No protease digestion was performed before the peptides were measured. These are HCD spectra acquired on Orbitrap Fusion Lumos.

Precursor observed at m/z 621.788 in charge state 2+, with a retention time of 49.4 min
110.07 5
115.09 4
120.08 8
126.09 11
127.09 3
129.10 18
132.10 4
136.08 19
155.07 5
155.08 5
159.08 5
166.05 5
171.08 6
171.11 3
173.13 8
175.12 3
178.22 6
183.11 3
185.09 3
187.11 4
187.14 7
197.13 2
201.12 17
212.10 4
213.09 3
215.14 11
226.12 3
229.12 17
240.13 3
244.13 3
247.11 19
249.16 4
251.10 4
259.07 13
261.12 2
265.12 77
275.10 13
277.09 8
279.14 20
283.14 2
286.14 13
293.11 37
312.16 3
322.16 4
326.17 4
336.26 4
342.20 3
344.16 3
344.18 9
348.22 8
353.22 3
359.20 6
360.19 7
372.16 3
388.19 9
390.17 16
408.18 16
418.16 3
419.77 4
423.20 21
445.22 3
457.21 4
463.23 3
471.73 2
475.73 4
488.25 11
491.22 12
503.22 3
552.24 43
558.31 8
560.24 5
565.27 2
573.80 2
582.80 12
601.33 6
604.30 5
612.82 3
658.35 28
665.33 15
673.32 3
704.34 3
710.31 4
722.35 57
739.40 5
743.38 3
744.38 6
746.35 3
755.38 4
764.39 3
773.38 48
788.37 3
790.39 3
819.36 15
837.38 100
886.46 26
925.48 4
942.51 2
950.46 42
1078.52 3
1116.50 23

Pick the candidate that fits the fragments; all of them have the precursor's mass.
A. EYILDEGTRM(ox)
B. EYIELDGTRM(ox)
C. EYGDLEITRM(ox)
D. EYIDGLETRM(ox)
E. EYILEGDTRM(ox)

Result: D, EYIDGLETRM(ox).

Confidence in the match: 99%
Peak assignments: 136.08 immonium Y, 166.05 y1, 171.11 GL internal, 201.12 ID-CO internal, 229.12 ID internal, 265.12 a2, 275.10 b2-H2O, 286.14 IDG internal, 293.11 b2, 322.16 y2, 326.17 LET-H2O internal, 344.18 LET internal, 359.20 y3-CH4SO, 388.19 b3-H2O, 423.20 y3, 475.73 y8²⁺, 488.25 y4-CH4SO, 503.22 b4-H2O, 552.24 y4, 560.24 b5-H2O, 601.33 y5-CH4SO, 658.35 y6-CH4SO, 665.33 y5, 673.32 b6-H2O, 704.34 y6-H2O, 722.35 y6, 773.38 y7-CH4SO, 819.36 y7-H2O, 837.38 y7, 886.46 y8-CH4SO, 950.46 y8